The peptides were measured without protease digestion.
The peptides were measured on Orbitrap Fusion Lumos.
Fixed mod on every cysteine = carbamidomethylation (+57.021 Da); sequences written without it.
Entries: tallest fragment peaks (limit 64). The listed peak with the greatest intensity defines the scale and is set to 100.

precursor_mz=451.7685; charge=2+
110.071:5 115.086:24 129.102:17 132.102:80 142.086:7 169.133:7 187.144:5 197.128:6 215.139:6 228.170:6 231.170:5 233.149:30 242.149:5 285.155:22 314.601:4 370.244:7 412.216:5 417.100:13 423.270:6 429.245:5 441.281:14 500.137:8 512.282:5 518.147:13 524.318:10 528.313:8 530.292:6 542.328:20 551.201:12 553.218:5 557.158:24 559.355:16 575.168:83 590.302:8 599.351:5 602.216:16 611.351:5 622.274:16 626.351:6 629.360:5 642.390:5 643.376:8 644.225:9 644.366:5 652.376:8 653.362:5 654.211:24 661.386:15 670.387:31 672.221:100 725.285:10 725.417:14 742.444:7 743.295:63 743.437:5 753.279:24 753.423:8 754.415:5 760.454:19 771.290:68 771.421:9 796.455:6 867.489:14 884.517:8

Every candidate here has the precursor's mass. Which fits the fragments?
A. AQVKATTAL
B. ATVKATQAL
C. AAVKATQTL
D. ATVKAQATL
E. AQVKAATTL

Candidate C: AAVKATQTL. Matched ions (b and y): 3 for A, 2 for B, 9 for C, 5 for D and 4 for E.

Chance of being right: 0.99
Identified fragments:
* 115.086 = a_2
* 132.102 = y_1
* 215.139 = y_2-H2O
* 233.149 = y_2
* 242.149 = b_3
* 370.244 = b_4
* 423.270 = b_5-H2O
* 429.245 = internal KATQ
* 441.281 = b_5
* 524.318 = b_6-H2O
* 542.328 = b_6
* 642.390 = a_7
* 643.376 = y_6-H2O
* 652.376 = b_7-H2O
* 653.362 = b_7-NH3
* 661.386 = y_6
* 670.387 = b_7
* 742.444 = y_7-H2O
* 753.423 = b_8-H2O
* 760.454 = y_7